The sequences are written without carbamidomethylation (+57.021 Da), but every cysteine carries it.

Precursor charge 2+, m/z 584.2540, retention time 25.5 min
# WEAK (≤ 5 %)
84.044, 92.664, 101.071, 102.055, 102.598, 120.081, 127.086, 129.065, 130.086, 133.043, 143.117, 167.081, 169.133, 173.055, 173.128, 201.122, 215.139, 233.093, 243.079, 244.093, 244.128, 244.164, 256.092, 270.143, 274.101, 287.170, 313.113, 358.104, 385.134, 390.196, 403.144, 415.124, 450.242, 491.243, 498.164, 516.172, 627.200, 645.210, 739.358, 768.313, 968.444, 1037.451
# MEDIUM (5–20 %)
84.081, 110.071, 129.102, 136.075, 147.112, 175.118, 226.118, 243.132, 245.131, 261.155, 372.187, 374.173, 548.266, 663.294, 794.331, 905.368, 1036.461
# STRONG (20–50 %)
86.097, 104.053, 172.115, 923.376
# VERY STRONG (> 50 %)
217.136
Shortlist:
- MIEMDGTENK: secure, 99%
Elemental formula: C46H78N12O19S2
Calculated monoisotopic mass: 1166.4948 Da
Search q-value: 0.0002
Source protein: Alpha-enolase (ENO1, P06733)
Protein positions: 94-103
Observed mass: 1166.493 Da
Matched peaks: 84.044 imm(E-18), 84.081 imm(K-17), 86.097 imm(L/I), 102.055 imm(E), 104.053 imm(M), 129.102 y1-18, 130.086 y1-17, 147.112 y1, 173.055 int DG, 215.139 int IE-28, 217.136 a2, 243.132 int IE, 244.093 int EN, 244.128 y2-17, 245.131 b2, 256.092 int DGT-18, 261.155 y2, 274.101 int DGT, 372.187 y3-18, 374.173 b3, 390.196 y3, 403.144 int DGTE, 491.243 y4, 548.266 y5, 663.294 y6, 794.331 y7, 905.368 y8-18, 923.376 y8, 1036.461 y9

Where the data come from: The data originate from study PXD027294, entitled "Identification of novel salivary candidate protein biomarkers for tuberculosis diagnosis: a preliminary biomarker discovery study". Organism: Homo sapiens. Sample conditions: material: saliva. The digestion used trypsin. Instrument: Q Exactive, HCD.